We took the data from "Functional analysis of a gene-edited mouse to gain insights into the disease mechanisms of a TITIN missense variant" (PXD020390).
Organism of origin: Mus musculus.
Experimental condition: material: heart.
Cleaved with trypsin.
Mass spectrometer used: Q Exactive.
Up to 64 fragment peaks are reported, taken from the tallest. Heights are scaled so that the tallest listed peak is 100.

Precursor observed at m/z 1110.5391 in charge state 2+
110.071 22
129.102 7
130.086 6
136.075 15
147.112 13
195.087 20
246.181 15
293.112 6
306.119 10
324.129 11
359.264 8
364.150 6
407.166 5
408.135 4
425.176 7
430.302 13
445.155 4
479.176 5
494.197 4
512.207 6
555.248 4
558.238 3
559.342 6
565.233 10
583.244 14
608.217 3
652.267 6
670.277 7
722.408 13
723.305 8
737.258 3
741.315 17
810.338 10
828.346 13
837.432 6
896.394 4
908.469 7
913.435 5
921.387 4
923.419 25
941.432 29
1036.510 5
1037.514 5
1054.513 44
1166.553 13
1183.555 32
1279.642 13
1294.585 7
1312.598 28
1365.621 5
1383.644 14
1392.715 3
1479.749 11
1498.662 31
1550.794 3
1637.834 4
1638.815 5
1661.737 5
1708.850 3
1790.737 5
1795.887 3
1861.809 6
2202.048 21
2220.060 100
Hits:
1. HGETSASASLLEEADYEALVK: very high
Formula: C95H150N24O37 | Explained intensity: 93% | Cleavages seen: 19 of 20 | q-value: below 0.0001 | Measured neutral mass: 2219.064 Da
Annotation:
* 147.112 = y1
* 246.181 = y2
* 359.264 = y3
* 430.302 = y4
* 559.342 = y5
* 722.408 = y6
* 837.432 = y7
* 908.469 = y8
* 1037.514 = y9
* 1166.553 = y10
* 1279.642 = y11
* 1392.715 = y12
* 1479.749 = y13
* 1550.794 = y14
* 1637.834 = y15
* 1708.850 = y16
* 1795.887 = y17
* 195.087 = b2
* 324.129 = b3
* 425.176 = b4
* 512.207 = b5
* 583.244 = b6
* 670.277 = b7
* 741.315 = b8
* 828.346 = b9
* 941.432 = b10
* 1054.513 = b11
* 1183.555 = b12
* 1312.598 = b13
* 1383.644 = b14
* 1498.662 = b15
* 1661.737 = b16
* 1861.809 = b18
* 129.102 = y1-H2O
* 130.086 = y1-NH3
* 306.119 = b3-H2O
* 407.166 = b4-H2O
* 494.197 = b5-H2O
* 565.233 = b6-H2O
* 652.267 = b7-H2O
* 723.305 = b8-H2O
* 810.338 = b9-H2O
* 923.419 = b10-H2O
* 1036.510 = b11-H2O
* 1294.585 = b13-H2O
* 1365.621 = b14-H2O
* 555.248 = a6
* 913.435 = a10
* 2220.060 = p
* 293.112 = int YE
* 364.150 = int YEA
* 445.155 = int EEAD
* 479.176 = int EADY
* 110.071 = H immonium
* 136.075 = Y immonium